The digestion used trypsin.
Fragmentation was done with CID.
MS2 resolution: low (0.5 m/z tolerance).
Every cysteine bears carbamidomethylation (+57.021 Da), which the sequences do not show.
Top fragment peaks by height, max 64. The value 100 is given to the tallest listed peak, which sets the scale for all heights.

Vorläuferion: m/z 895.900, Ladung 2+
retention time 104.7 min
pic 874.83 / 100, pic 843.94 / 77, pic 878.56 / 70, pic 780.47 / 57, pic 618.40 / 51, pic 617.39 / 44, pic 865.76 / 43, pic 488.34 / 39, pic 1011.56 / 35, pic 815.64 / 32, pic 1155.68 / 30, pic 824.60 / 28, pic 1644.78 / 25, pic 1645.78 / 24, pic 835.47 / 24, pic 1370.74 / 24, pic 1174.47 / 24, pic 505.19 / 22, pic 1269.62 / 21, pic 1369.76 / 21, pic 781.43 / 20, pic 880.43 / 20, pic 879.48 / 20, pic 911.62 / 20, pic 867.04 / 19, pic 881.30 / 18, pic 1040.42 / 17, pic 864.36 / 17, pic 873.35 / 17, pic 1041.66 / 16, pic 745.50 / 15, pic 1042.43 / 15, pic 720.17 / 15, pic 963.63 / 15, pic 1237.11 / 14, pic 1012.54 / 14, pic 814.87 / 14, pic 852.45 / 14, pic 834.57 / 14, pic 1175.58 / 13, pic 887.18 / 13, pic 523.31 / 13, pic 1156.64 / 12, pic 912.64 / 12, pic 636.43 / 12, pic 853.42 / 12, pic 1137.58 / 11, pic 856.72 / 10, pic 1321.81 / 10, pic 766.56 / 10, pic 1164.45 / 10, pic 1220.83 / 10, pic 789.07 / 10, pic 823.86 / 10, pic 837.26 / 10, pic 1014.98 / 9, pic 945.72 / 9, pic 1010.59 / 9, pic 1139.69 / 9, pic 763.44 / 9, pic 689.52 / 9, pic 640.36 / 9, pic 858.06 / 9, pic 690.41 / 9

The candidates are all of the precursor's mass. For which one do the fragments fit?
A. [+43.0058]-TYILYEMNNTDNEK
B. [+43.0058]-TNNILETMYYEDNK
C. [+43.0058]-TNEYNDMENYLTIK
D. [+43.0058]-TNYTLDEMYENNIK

Final answer: D, [+43.0058]-TNYTLDEMYENNIK.

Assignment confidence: 0.90
Ion assignments:
y4 488.34
y5 +E 617.39
y6 +Y 780.47
y7 +M 911.62
y8 +E 1040.42
y9 +D 1155.68
y11 +TL 1369.76
b4 523.31
b5 +L 636.43
b7 +DE 880.43
b8 +M 1011.56
b9 +Y 1174.47
b13 1644.78
y6-NH3 763.44
y9-H2O 1137.58
b4-H2O 505.19
b5-H2O 618.40
a7 852.45
precursor-H2O²⁺ 887.18
y6+i 781.43
y7+i 912.64
b8+i 1012.54
y9+i 1156.64
b9+i 1175.58
b13+i 1645.78